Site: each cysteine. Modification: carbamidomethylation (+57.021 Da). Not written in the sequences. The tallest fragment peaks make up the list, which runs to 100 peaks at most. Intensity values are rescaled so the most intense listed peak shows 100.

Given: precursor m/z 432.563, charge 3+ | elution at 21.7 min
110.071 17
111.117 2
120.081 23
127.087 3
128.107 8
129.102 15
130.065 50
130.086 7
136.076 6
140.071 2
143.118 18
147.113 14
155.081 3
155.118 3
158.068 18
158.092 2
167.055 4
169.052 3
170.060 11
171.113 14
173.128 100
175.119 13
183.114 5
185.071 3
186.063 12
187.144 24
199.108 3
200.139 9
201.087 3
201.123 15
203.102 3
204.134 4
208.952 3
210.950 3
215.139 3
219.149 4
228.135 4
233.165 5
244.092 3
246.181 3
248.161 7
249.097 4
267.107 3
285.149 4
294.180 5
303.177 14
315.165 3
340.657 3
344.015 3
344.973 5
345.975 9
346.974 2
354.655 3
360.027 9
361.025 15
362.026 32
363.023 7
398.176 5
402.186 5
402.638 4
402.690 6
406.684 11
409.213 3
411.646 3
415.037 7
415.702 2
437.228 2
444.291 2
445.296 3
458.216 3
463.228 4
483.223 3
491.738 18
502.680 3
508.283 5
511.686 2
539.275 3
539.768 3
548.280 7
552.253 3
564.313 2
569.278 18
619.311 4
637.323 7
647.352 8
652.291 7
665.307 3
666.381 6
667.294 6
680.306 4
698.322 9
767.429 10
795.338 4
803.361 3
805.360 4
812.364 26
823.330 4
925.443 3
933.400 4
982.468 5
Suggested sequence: SILGINEHEQR (99%)
Modified residues: none
Monoisotopic mass: 1294.6630 Da
Backbone bonds with an ion: 8 of 10
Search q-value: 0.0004
Specificity: one end was not made by the enzyme
Order taken from the database: S1-I2, H8-E9
Labelled peaks:
immonium H	110.07
y1-NH3	158.09
a2	173.13
y1	175.12
b2-H2O	183.11
b2	201.12
y2	303.18
y5-H2O²⁺	340.66
y6-NH3²⁺	398.18
y6²⁺	406.68
y7²⁺	463.23
y8-NH3²⁺	483.22
y8²⁺	491.74
y9-H2O²⁺	539.28
y9-NH3²⁺	539.77
y9²⁺	548.28
y4-NH3	552.25
y4	569.28
y5-H2O	680.31
y5	698.32
y6-NH3	795.34
y6	812.36
y7	925.44
y8	982.47

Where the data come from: For digestion, trypsin was used. Setup: Q Exactive, HCD.